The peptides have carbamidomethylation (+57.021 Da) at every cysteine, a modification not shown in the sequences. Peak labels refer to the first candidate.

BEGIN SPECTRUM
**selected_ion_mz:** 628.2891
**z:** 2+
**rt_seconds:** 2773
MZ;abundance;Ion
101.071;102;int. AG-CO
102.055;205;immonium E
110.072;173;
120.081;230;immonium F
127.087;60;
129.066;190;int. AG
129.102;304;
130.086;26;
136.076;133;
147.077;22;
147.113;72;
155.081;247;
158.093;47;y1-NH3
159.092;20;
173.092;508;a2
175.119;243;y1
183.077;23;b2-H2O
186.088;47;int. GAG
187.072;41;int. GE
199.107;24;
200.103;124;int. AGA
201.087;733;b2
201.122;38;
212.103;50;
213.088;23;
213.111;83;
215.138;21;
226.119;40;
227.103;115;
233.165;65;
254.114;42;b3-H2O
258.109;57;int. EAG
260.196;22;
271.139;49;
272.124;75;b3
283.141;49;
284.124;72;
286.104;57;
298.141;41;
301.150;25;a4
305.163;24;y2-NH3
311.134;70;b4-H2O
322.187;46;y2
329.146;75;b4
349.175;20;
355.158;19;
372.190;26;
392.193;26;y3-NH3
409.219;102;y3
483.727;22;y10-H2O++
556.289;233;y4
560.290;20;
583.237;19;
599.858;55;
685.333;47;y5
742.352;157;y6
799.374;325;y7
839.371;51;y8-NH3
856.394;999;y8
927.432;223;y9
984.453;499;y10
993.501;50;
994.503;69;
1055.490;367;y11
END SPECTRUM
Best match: AEAGAGGGEFSFR
Conf.: 99%
Mods: none; Molecular formula: C54H78N16O19; Precursor mass error: +0.6 ppm; Intensity explained: 74%; Protein: Plectin/eS10 N-terminal domain-containing protein (DPMN_001113, A0A9D4MJB4); Position in protein: 137-149; Species: Dreissena polymorpha; Observed mass: 1254.564 Da

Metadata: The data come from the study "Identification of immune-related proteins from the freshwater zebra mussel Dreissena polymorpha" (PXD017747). Source species: Dreissena polymorpha. Enzymatic digestion was performed using trypsin. Measurements were performed with Q Exactive HF as the instrument.